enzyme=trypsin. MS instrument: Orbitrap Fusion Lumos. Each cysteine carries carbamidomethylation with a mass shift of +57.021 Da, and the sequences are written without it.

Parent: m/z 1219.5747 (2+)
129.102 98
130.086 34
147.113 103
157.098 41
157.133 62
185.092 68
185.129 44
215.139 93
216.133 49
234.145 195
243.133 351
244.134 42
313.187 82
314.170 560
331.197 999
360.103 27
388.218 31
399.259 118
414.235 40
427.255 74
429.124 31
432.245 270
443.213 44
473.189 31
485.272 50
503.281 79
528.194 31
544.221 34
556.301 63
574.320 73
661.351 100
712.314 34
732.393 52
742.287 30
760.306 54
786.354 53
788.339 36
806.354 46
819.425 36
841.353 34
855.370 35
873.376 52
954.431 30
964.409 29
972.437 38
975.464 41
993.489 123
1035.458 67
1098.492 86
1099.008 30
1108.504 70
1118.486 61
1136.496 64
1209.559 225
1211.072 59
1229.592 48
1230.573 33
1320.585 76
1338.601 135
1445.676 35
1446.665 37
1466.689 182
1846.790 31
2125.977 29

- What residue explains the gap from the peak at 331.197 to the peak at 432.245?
  The peaks are 101.048 apart, matching threonine (T) with residue mass 101.048.

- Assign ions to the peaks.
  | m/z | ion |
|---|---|
| 147.113 | y1 |
| 234.145 | y2 |
| 331.197 | y3 |
| 432.245 | y4 |
| 503.281 | y5 |
| 574.320 | y6 |
| 661.351 | y7 |
| 732.393 | y8 |
| 819.425 | y9 |
| 993.489 | y11 |
| 1108.504 | y12 |
| 1209.559 | y13 |
| 1338.601 | y14 |
| 1466.689 | y15 |
| 243.133 | b2 |
| 314.170 | b3 |
| 427.255 | b4 |
| 556.301 | b5 |
| 786.354 | b7 |
| 873.376 | b8 |
| 972.437 | b9 |
| 1229.592 | b11 |
| 1445.676 | b13 |
| 129.102 | y1-H2O |
| 130.086 | y1-NH3 |
| 216.133 | y2-H2O |
| 313.187 | y3-H2O |
| 414.235 | y4-H2O |
| 485.272 | y5-H2O |
| 975.464 | y11-H2O |
| 1320.585 | y14-H2O |
| 855.370 | b8-H2O |
| 954.431 | b9-H2O |
| 1846.790 | b18-H2O |
| 215.139 | a2 |
| 399.259 | a4 |
| 1211.072 | p-NH3²⁺ |
| 157.098 | int PS-CO |
| 157.133 | int AI-CO |
| 185.092 | int PS |
| 185.129 | int AI |
| 360.103 | int EDD |
| 443.213 | int EAIE |
| 473.189 | int IEDD |

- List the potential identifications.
  LEAIEDDSVKETDSSSASAATPSK [very strong, 99%]

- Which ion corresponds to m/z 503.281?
  Identity of m/z 503.281: y5 - the last 5 residues (ATPSK), charge 1+.

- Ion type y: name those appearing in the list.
  y1, y2, y3, y4, y5, y6, y7, y8, y9, y11, y12, y13, y14 and y15.

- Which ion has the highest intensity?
  The peak at m/z 331.197 comes from y3, that is, the last 3 residues (PSK), charge 1+.